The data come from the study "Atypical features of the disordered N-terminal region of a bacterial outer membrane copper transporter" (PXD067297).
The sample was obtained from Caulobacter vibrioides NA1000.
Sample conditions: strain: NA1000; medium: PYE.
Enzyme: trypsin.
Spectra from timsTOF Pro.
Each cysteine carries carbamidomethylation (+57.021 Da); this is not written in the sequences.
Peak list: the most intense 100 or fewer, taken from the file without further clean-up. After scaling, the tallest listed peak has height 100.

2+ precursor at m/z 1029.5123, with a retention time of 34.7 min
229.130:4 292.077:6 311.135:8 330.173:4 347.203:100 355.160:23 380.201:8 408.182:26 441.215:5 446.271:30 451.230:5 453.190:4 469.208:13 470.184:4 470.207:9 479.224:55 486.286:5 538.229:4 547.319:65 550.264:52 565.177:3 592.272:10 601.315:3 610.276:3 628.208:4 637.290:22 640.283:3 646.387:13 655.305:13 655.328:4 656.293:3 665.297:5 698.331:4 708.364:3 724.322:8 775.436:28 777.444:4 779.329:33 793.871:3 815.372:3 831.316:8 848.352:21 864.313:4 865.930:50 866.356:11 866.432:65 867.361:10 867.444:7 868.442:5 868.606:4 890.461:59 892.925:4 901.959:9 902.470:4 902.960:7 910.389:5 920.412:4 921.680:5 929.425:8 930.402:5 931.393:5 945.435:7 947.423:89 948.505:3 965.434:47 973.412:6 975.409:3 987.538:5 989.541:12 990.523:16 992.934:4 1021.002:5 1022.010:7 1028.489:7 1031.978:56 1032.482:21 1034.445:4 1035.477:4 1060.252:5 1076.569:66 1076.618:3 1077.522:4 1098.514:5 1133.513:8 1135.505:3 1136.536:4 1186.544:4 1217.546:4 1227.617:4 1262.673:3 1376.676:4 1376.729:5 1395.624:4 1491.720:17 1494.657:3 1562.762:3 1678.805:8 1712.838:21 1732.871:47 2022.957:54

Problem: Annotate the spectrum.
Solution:
y3 347.20
y4 446.27
y5 547.32
y6 646.39
y7 775.44
y8 890.46
y9 989.54
y10 1076.57
y12 1262.67
y13 1376.68
y14 1491.72
y15 1562.76
y17++ 865.93
y3-NH3 330.17
y17-H2O 1712.84
y18-NH3++ 892.93
b3-NH3 311.14
b4-NH3 408.18
b5-NH3 479.22
b6-NH3 550.26
b7-NH3 665.30
b8-NH3 779.33
b9-NH3 866.36
b10-NH3 965.43
b14-NH3 1395.62
b15-NH3 1494.66
a2 229.13
parent-NH3++ 1021.00
internal PAAD 355.16
y17++ isotope 866.43
b9-NH3 isotope 867.36

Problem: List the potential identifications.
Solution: QQAPAADNSVSVDEVTVTAR - 99%

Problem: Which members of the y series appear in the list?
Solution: y3, y4, y5, y6, y7, y8, y9, y10, y12, y13, y14, y15 and y17.

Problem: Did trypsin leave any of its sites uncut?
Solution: Count: 0.

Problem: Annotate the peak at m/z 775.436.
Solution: The ion observed at m/z 775.436 is y7. It represents the last 7 residues (EVTVTAR), charge 1+.